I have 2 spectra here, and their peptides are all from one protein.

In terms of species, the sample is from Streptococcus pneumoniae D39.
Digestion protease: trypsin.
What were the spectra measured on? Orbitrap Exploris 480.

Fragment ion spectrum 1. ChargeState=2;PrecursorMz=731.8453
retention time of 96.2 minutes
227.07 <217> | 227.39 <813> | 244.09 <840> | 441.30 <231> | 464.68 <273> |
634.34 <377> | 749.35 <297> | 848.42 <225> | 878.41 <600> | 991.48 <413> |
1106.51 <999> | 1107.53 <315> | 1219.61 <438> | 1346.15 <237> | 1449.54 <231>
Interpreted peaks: 634.34 = y6, 749.35 = y7, 878.41 = y8, 991.48 = y9, 1106.51 = y10, 1219.61 = y11, 244.09 = b2, 227.07 = b2-17
Best candidate: DQIDIEDMGGTLR - 99%

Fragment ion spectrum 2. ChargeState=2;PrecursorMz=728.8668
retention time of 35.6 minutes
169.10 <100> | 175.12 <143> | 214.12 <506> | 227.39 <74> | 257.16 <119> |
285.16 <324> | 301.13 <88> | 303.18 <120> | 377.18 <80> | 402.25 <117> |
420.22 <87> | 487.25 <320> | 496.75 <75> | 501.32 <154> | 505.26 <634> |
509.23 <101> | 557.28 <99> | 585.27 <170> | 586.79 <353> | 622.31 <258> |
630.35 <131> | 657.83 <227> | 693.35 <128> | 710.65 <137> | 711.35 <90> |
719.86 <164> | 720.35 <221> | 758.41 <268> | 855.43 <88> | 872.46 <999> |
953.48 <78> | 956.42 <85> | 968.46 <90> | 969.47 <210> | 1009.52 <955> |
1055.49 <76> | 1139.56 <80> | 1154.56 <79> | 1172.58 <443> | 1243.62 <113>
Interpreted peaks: 175.12 = y1, 303.18 = y2, 402.25 = y3, 501.32 = y4, 630.35 = y5, 758.41 = y6, 872.46 = y7, 1009.52 = y8, 505.26 = y8(2+), 1172.58 = y9, 586.79 = y9(2+), 1243.62 = y10, 622.31 = y10(2+), 657.83 = y11(2+), 693.35 = y12(2+), 214.12 = b3, 285.16 = b4, 585.27 = b6, 956.42 = b9, 1055.49 = b10, 1154.56 = b11, 855.43 = y7-17, 496.75 = y8-17(2+), 257.16 = a4, 719.86 = prec-18(2+), 720.35 = prec-17(2+), 301.13 = int YH, 377.18 = int AAAY
Best candidate: AAAAYHNQEVVQR - 99%

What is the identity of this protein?
CTP synthase (pyrG, Q97S93).

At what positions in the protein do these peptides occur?
DQIDIEDMGGTLR (421-433), AAAAYHNQEVVQR (447-459).

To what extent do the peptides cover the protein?
26/535 residues (5%).